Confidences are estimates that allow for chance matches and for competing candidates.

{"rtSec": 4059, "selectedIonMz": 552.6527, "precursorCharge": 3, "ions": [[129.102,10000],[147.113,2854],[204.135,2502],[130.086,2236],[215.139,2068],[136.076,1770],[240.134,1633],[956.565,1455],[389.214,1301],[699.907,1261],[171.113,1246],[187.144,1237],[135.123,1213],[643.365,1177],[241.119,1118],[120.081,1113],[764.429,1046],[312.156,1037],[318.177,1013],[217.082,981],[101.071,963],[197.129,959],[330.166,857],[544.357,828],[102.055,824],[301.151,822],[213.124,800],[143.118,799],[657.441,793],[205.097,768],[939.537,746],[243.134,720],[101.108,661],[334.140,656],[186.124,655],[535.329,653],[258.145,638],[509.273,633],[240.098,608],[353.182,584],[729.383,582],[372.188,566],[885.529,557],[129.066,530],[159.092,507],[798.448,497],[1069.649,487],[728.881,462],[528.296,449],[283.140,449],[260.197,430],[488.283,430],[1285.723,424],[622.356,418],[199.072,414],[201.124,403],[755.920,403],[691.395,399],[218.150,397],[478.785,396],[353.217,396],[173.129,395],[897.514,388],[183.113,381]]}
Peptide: KELSEIAQRIVANGK - 0.99
Modified residues: none; Calculated mass: 1654.9366 Da; Precursor error: -0.2 ppm; Explained intensity: 74%; From protein: Fructose-bisphosphate aldolase B (Aldob, Q91Y97); Protein's organism: Mus musculus
Peak annotations:
  101.071 Imm-Q
  101.108 a1
  102.055 Imm-E
  129.102 y1-H2O
  130.086 y1-NH3
  143.118 internal VA-CO
  147.113 y1
  171.113 internal VA
  173.129 internal LS-CO
  183.113 internal LS-H2O
  186.124 y2-H2O
  199.072 internal SE-H2O
  201.124 internal LS
  204.135 y2
  215.139 internal EL-CO
  217.082 internal SE
  240.134 b2-H2O
  241.119 b2-NH3
  243.134 internal EL
  258.145 b2
  301.151 y3-NH3
  312.156 internal ELS-H2O
  318.177 y3
  330.166 internal ELS
  353.217 b3-H2O
  372.188 y4-NH3
  389.214 y4
  478.785 y9++
  488.283 y5
  528.296 b9++
  535.329 y10++
  643.365 y12++
  691.395 y13-NH3++
  699.907 y13++
  755.920 y14-NH3++
  764.429 y14++
  885.529 y8
  939.537 y9-NH3
  956.565 y9
  1069.649 y10
  1285.723 y12

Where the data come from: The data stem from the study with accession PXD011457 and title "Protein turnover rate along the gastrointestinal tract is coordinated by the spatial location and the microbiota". Sample species: Mus musculus. The peptides come from proteins digested with trypsin. Acquired with HCD fragmentation.